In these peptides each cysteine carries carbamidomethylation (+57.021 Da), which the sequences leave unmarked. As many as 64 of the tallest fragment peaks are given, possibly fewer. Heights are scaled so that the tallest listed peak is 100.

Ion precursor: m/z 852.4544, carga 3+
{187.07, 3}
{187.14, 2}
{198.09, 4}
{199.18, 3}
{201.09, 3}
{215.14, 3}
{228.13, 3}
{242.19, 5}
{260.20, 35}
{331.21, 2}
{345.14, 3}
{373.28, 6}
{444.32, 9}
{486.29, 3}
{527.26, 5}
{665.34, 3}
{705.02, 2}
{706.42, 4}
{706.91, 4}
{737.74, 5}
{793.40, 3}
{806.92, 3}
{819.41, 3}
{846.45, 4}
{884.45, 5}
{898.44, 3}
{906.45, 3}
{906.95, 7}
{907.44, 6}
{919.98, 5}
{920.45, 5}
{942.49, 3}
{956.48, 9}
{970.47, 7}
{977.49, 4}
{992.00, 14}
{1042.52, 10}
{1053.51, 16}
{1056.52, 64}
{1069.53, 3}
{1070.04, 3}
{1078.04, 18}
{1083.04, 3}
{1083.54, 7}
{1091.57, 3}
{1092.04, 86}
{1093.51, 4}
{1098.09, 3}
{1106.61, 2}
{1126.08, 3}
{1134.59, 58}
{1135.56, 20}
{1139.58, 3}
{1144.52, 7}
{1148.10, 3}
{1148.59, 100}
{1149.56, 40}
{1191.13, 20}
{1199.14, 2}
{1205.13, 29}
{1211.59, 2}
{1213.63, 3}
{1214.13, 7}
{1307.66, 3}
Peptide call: ASGEGSEVARAEAQIRAEVAEALIK
Estimated confidence: 90%
Molecular formula: C107H183N33O39 | Cleavages seen: 11 of 24 | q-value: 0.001 | Neutral mass: 2554.341 Da
Assigned peaks:
{187.07, 3} (internal-GE)
{187.14, 2} (y3++)
{198.09, 4} (b3-H2O+)
{199.18, 3} (?)
{201.09, 3} (internal-AE)
{215.14, 3} (?)
{228.13, 3} (?)
{242.19, 5} (y2-H2O+)
{260.20, 35} (y2+)
{331.21, 2} (?)
{345.14, 3} (b4+)
{373.28, 6} (y3+)
{444.32, 9} (y4+)
{486.29, 3} (?)
{527.26, 5} (?)
{665.34, 3} (?)
{705.02, 2} (?)
{706.42, 4} (y13++)
{706.91, 4} (?)
{737.74, 5} (?)
{793.40, 3} (?)
{806.92, 3} (b16++)
{819.41, 3} (?)
{846.45, 4} (prec-H2O+++)
{884.45, 5} (?)
{898.44, 3} (b18-NH3++)
{906.45, 3} (?)
{906.95, 7} (b18++)
{907.44, 6} (?)
{919.98, 5} (?)
{920.45, 5} (?)
{942.49, 3} (?)
{956.48, 9} (b19++)
{970.47, 7} (?)
{977.49, 4} (?)
{992.00, 14} (b20++)
{1042.52, 10} (?)
{1053.51, 16} (?)
{1056.52, 64} (b21++)
{1069.53, 3} (?)
{1070.04, 3} (?)
{1078.04, 18} (?)
{1083.04, 3} (b22-H2O++)
{1083.54, 7} (b22-H2O++ M+1)
{1091.57, 3} (?)
{1092.04, 86} (b22++)
{1093.51, 4} (?)
{1098.09, 3} (?)
{1106.61, 2} (?)
{1126.08, 3} (?)
{1134.59, 58} (?)
{1135.56, 20} (?)
{1139.58, 3} (b23-H2O++)
{1144.52, 7} (b12+)
{1148.10, 3} (?)
{1148.59, 100} (b23++)
{1149.56, 40} (?)
{1191.13, 20} (?)
{1199.14, 2} (y23++)
{1205.13, 29} (b24++)
{1211.59, 2} (?)
{1213.63, 3} (?)
{1214.13, 7} (?)
{1307.66, 3} (?)

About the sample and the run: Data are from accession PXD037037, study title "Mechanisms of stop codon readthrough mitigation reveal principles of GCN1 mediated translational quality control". The study covers Caenorhabditis elegans and Homo sapiens. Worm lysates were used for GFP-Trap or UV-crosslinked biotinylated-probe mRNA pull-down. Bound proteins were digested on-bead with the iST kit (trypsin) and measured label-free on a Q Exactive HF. The protein sample was treated with trypsin for digestion. Measured on Q Exactive HF (HCD).